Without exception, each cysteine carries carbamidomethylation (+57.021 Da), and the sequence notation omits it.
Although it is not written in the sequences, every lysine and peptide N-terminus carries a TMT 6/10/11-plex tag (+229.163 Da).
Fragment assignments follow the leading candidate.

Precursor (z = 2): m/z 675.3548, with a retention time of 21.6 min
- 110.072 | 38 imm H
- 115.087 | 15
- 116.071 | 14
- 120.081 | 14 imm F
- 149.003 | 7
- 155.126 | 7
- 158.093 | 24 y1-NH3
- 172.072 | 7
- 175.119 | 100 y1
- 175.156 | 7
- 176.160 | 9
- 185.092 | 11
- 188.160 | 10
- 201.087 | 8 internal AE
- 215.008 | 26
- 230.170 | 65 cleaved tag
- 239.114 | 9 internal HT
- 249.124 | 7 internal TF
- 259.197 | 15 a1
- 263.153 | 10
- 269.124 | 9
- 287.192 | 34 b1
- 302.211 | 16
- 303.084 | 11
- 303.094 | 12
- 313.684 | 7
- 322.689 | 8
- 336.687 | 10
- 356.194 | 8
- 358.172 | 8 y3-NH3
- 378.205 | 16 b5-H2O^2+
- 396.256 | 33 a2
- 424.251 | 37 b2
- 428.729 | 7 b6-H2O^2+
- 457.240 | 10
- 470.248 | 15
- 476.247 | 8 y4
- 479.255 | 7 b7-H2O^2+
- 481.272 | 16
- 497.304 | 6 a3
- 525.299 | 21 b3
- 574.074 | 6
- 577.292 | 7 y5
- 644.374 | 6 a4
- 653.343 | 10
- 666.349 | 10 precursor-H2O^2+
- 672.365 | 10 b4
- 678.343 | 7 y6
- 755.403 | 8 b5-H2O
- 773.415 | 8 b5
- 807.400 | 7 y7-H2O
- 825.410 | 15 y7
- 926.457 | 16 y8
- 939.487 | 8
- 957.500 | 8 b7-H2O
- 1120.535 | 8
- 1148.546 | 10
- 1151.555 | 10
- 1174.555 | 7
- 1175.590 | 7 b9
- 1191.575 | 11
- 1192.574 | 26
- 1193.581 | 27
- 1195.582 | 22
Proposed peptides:
1. GHTFTTTAER, 99%
Modifications: only the fixed ones
Precursor error: +0.9 ppm
Matched intensity: 59%
Cleavages seen: 7 of 9
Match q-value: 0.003
From protein: Actin-2 (ACT2, Q8ILW9)
Position in protein: 197-206
Species: Plasmodium falciparum
Neutral mass: 1348.695 Da

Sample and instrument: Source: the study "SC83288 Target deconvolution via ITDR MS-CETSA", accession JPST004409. Material from Plasmodium falciparum was analysed. Sample conditions: run type: fraction series; material: live cells; treatment: SC83288 dose series and vehicle (DMSO); thermal challenge temperature: 37 °C; TMT channels: 10-point SC83288 concentration range and DMSO; fraction: 8. Digest: trypsin. Spectra were acquired by HCD fragmentation; the instrument was Q Exactive.